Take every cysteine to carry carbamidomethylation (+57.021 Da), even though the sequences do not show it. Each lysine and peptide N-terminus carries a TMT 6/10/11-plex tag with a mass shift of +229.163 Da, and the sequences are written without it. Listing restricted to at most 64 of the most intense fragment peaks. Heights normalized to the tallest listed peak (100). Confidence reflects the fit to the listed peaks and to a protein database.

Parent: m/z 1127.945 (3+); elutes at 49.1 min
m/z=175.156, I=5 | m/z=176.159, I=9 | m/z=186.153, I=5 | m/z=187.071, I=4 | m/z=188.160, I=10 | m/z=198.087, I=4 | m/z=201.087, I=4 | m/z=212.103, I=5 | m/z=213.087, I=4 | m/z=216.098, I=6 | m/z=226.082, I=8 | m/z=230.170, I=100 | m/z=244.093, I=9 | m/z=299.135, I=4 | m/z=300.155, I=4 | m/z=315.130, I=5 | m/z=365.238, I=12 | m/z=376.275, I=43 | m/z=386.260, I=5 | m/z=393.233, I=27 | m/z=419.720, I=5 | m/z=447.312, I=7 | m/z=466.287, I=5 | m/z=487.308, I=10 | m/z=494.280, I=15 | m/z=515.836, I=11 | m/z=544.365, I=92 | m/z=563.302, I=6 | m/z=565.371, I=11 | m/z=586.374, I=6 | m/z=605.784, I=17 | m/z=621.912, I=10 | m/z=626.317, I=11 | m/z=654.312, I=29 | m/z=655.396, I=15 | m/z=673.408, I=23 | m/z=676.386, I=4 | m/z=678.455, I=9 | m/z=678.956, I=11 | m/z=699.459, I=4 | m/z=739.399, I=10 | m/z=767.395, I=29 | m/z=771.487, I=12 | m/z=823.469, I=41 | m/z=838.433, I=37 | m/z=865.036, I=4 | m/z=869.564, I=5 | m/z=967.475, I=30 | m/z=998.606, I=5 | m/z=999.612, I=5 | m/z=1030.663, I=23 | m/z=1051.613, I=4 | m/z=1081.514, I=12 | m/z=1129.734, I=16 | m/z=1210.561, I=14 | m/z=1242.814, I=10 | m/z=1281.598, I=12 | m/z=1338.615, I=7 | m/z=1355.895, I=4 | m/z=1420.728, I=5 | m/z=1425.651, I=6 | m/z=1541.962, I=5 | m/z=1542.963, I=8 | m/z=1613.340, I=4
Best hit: YTCLAENEAGSQTSVGELIVKEPAK
Est. probability: 0.99
Formula: C139[13C]12H248N33[15N]3O48S
Calculated monoisotopic mass: 3380.8106 Da
Matched intensity: 83%
Bonds covered: 20 of 24
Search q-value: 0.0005
Protein: Titin (Ttn, A2ASS6)
Position in protein: 4882-4906
Taxon: Mus musculus
Neutral mass: 3380.813 Da
Order not fixed by the main ion series: Q12-V15, G16-E17
Assigned peaks: cleaved tag (230.170), y3 (544.365), y1 (376.275), b5 (838.433), b6 (967.475), b3 (654.312), b4 (767.395), b1 (393.233), y4 (673.408), y5 (1030.663), y6 (1129.734), y4-H2O (655.396), b2 (494.280), b8 (1210.561), a1 (365.238), b7 (1081.514), y10++ (771.487), b9 (1281.598), y5++ (515.836), y8++ iso1 (678.956), a3 (626.317), y6++ (565.371), int(KE) (487.308), a4 (739.399), y7 (1242.814), y7++ (621.912), y8++ (678.455), int(EN) (244.093), y10 iso1 (1542.963), int(EN-H2O) (226.082), y2 (447.312), b10 (1338.615), int(SQ) (216.098), int(VKE) (586.374), b11 (1425.651), y10 (1541.962), int(AEN) (315.130), a2 (466.287), y8 (1355.895), int(SQ-H2O) (198.087), int(IVKE) (699.459), int(GEL) (300.155), int(GE) (187.071), int(AE) (201.087)

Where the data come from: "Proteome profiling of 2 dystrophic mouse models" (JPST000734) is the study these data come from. Sample source (organism): Mus musculus. Recorded for this sample: strain: C57BL/6 background; material: tibialis anterior muscle; health: mixed: healthy and Duchenne muscular dystrophy models; multiplexed genotypes: wild type, mdx, mdx52 (3 mice each); fraction: IEF fraction 52. The digesting enzyme was trypsin. Measured on Q Exactive (HCD).